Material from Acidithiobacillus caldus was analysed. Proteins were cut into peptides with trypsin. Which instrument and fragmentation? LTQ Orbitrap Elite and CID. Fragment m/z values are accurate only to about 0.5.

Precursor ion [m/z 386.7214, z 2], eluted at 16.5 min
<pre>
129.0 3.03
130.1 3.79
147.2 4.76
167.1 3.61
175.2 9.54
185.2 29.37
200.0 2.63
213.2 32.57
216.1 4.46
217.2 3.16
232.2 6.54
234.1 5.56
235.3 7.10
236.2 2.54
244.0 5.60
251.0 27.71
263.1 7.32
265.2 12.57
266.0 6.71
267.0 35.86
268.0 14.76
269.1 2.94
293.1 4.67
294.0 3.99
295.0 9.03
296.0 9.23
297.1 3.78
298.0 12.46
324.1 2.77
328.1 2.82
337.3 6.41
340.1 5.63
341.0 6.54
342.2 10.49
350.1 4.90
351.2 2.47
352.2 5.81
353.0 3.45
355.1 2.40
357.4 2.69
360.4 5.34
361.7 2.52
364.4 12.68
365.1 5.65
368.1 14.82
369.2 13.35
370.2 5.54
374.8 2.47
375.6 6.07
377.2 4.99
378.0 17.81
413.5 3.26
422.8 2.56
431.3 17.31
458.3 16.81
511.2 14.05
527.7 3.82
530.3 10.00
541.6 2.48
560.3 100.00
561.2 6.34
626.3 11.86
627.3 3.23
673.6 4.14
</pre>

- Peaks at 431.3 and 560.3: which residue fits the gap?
  The gap equals 129.0 and corresponds to glutamate (E), which has a residue mass of 129.0.

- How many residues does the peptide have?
  Residues: 7.

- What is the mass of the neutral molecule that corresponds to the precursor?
  771.428 Da, where the mass equals 2 times (m/z − 1.00728).

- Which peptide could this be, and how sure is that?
  - VLEAQGR - near certain, 99%

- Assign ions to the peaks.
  {"y1 +R": 175.2, "y2 +G": 232.2, "y4 +AQ": 431.3, "y5 +E": 560.3, "b2 +VL": 213.2, "b3 +E": 342.2, "a2": 185.2, "precursor-H2O(2+)": 378.0, "y5 isotope": 561.2}

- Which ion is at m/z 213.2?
  It is b2 at m/z 213.2: the first 2 residues (VL), charge 1+.

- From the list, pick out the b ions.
  b2 and b3.

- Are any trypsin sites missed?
  There are none.

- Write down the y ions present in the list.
  y1, y2, y4 and y5.